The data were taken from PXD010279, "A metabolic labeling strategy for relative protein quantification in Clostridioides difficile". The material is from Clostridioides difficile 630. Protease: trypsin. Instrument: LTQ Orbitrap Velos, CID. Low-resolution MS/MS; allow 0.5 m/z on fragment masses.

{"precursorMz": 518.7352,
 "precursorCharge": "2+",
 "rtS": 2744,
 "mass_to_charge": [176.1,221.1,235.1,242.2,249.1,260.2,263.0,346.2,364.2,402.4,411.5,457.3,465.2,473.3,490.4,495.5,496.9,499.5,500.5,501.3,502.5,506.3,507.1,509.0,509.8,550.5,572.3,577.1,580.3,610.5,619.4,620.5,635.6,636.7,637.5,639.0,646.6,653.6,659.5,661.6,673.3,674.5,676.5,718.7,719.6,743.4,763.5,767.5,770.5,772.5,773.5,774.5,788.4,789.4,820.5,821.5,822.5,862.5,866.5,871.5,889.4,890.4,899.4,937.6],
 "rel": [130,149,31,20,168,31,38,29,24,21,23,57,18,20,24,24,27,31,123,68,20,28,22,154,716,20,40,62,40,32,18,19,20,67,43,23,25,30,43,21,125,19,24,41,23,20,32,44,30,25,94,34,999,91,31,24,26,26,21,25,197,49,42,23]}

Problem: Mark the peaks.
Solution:
mz,ion
457.3,y3 +YFK
572.3,y4 +D
673.3,y5 +T
788.4,y6 +D
889.4,y7 +T
249.1,b2 +FT
364.2,b3 +D
465.2,b4 +T
580.3,b5 +D
743.4,b6 +Y
890.4,b7 +F
871.5,y7-18
346.2,b3-18
221.1,a2
509.8,prec-18(2+)
674.5,y5+i
789.4,y6+i

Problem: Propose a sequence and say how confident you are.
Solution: FTDTDYFK
Confidence: 99%
Runners-up: none in contention

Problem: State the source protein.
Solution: Glycerophosphotransferase (CD630_27750, Q183L4), residues 225 to 232.

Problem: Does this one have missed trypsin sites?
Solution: Zero.

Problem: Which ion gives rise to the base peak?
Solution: The peak at m/z 788.4 is y6: the last 6 residues (DTDYFK), charge 1+.

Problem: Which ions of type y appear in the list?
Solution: y3, y4, y5, y6 and y7.